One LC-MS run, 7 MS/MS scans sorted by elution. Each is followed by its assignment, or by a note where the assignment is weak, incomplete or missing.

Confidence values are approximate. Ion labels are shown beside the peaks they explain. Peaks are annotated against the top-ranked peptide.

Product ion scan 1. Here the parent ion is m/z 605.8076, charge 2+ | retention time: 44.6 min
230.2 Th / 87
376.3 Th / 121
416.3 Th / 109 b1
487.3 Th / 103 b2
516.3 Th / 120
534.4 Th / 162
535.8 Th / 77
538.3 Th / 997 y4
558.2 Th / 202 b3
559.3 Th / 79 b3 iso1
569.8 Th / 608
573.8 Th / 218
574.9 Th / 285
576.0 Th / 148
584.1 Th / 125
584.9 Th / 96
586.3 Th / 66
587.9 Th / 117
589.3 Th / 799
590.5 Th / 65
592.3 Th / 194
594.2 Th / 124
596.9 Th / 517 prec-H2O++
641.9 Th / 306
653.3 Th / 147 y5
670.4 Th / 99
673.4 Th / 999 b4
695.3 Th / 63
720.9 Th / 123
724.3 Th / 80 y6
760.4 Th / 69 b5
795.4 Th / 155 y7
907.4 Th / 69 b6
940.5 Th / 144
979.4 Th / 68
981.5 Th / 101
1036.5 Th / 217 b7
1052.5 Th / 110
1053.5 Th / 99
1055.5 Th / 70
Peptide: (+229.16)-WAAN(+0.98)SFER 99%
Theoretical neutral mass: 1209.5981 Da | Protein: Leucine carboxyl methyltransferase 1 (LCMT1, Q9UIC8) | Protein positions: 215-222 | Residues the ladder does not order: none

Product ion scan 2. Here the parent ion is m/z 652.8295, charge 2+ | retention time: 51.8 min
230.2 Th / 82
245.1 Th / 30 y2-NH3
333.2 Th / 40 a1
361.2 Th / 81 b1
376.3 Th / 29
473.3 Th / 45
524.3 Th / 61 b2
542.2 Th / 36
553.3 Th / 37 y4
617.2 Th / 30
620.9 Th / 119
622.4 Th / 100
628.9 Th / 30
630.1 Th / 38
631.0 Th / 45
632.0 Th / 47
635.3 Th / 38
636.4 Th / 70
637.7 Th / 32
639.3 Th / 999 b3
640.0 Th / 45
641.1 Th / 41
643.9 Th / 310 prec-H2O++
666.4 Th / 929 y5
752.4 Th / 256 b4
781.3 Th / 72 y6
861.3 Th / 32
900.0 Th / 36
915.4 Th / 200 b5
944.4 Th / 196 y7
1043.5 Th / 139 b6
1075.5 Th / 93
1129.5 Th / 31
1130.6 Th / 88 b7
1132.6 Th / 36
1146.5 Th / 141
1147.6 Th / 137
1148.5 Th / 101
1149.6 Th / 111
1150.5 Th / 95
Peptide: (+229.16)-MYDLYQSR 99%
Theoretical neutral mass: 1303.6434 Da | Protein: Cleavage and polyadenylation specificity factor subunit 2 (CPSF2, Q9P2I0) | Protein positions: 98-105 | Peptide ends: one end was not made by the enzyme | Residues the ladder does not order: none

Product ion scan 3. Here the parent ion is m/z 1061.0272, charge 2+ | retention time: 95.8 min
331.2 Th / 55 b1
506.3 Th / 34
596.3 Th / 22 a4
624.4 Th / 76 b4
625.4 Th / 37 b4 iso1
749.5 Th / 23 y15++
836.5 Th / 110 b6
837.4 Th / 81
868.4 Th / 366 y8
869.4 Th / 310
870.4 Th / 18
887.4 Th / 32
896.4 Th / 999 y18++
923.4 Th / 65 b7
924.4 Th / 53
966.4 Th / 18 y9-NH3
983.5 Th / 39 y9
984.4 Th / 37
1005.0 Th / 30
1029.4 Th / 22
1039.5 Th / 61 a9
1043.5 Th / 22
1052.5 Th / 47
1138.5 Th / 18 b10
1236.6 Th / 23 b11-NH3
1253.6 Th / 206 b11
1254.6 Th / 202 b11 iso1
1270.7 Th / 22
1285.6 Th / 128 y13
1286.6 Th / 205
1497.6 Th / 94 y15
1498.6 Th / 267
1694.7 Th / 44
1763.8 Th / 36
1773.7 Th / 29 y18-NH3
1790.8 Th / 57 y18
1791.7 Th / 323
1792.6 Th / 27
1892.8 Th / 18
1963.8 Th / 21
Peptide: (+229.16)-TPPVPDSGSAN(+0.98)GSFFAPSR 90%
Theoretical neutral mass: 2120.0377 Da | Protein: Mid1-interacting protein 1 (MID1IP1, Q9NPA3) | Protein positions: 67-85 | Residues the ladder does not order: P2-V4, P5-D6, G8-A10, G12-R19

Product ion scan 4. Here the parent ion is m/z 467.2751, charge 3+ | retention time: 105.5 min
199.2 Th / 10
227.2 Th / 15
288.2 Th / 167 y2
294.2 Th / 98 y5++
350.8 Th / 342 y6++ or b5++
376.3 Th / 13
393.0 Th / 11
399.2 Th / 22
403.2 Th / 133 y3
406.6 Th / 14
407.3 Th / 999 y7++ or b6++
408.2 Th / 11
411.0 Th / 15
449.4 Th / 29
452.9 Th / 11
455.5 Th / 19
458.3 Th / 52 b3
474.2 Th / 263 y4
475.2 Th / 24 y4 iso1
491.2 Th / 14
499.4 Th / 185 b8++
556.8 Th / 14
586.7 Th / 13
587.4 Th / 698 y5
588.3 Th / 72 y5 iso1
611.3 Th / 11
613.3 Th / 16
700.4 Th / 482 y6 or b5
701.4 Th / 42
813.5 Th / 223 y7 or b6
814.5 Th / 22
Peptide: (+229.16)-NGGQ(+0.98)ILIADLR 25%; alternatively (+229.16)-N(+0.98)GGQILIADLR 15%

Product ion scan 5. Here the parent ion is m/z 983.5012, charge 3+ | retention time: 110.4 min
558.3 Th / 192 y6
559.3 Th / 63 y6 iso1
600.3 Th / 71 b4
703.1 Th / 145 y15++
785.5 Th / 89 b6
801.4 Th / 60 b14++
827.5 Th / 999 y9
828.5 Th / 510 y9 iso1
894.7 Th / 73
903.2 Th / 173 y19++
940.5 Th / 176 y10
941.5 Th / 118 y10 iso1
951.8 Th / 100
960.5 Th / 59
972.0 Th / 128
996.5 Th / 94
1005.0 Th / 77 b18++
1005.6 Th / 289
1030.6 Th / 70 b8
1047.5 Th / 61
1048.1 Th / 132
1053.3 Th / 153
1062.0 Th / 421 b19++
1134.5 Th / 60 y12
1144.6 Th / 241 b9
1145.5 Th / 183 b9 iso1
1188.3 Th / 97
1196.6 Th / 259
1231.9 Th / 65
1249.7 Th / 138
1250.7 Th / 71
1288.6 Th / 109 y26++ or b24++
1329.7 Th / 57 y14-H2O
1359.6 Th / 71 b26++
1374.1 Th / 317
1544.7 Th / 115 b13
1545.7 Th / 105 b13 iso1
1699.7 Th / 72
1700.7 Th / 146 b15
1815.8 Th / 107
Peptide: (+229.16)-SGLLGQMNNPSTN(+0.98)GVNGHLPGDALAAGR 60%; alternatively (+229.16)-SGLLGQMNNPSTNGVN(+0.98)GHLPGDALAAGR 20%
Protein: Mediator of RNA polymerase II transcription subunit 4 (MED4, Q9NPJ6) | Protein positions: 184-211

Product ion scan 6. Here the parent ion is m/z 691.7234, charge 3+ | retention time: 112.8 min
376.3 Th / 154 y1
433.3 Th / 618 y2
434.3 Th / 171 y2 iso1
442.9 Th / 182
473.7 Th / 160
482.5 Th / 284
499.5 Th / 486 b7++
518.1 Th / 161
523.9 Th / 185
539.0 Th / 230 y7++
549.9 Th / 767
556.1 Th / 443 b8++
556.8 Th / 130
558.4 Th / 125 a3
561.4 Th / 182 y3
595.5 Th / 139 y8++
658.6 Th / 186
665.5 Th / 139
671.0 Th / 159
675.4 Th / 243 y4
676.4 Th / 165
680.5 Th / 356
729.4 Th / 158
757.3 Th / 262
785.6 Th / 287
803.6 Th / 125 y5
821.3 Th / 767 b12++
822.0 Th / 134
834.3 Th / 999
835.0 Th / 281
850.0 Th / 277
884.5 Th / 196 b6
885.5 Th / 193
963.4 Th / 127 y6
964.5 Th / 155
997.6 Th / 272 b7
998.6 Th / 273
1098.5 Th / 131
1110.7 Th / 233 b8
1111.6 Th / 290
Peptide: (+229.16)-QLS(+27.99)NLALLC(+57.02)QNQGK(+229.16) 60%

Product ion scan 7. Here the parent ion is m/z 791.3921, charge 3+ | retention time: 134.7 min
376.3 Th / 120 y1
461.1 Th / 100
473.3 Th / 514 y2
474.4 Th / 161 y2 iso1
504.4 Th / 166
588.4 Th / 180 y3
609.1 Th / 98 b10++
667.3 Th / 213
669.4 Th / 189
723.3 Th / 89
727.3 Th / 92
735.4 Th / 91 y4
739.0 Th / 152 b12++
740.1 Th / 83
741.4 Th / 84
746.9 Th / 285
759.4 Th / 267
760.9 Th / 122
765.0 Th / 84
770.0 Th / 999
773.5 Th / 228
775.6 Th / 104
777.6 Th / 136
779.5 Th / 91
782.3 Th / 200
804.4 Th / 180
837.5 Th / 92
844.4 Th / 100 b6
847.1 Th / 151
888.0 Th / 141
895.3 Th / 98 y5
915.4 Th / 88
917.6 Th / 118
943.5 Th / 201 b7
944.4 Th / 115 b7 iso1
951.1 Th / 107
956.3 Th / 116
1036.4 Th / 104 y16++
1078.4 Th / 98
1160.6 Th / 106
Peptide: (+229.16)-AGEDLEVSEGLM(+15.99)C(+57.02)FDPK(+229.16) at M+1 99%
Theoretical neutral mass: 2370.1489 Da | Protein: Activating signal cointegrator 1 complex subunit 3 (ASCC3, Q8N3C0) | Protein positions: 354-370 | Residues the ladder does not order: G2-E6, S8-G10, L11-M12

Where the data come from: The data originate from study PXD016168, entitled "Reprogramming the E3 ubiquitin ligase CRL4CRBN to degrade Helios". The sample was sourced from Homo sapiens. Sample conditions: run type: fraction series; strain: Jurkat; material: cells; health: T-cell acute lymphoblastic leukemia cell line; time: 4 hours; tmt channels: vehicle (DMSO) x3, ALV1 1 µM, ALV2 1 µM; fraction: 3. The protein sample was treated with trypsin for digestion. MS/MS on Orbitrap Fusion Lumos, fragmentation by CID. Fragment masses are of low resolution, good to about 0.5 m/z.